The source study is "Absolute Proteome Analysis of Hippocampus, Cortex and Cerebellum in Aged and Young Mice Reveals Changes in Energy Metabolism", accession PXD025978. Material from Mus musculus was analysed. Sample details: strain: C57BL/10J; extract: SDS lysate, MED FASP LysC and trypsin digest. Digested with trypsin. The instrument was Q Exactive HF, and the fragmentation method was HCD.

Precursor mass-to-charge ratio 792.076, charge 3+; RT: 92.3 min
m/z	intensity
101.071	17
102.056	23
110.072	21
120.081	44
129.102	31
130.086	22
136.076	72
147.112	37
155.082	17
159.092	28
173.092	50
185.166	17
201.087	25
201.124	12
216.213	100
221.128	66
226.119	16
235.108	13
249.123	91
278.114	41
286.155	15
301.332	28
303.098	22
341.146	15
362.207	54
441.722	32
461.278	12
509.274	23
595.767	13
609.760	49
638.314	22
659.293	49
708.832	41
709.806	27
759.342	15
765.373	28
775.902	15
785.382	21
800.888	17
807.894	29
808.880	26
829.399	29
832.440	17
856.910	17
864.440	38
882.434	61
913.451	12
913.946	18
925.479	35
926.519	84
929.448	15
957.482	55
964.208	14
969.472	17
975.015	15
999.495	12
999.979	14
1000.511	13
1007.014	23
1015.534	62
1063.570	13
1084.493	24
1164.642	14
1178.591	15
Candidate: TFLVWINEEDHLRVISM(ox)QK
Probability correct: 90%
Mods: oxidation on M17
Organism: Mus musculus
Measured neutral mass: 2373.206 Da
Order not shown by the fragments: T1-F2, N7-Q18
Annotation: 147.112 -> y1+; 807.894 -> y13++; 864.440 -> y14++; 957.482 -> y15++; 1007.014 -> y16++; 249.123 -> b2+; 362.207 -> b3+; 461.278 -> b4+; 129.102 -> y1-H2O+; 130.086 -> y1-NH3+; 775.902 -> y13-CH4SO++; 832.440 -> y14-CH4SO++; 925.479 -> y15-CH4SO++; 975.015 -> y16-CH4SO++; 221.128 -> a2+; 101.071 -> immonium Q; 102.056 -> immonium E; 110.072 -> immonium H; 120.081 -> immonium F; 159.092 -> immonium W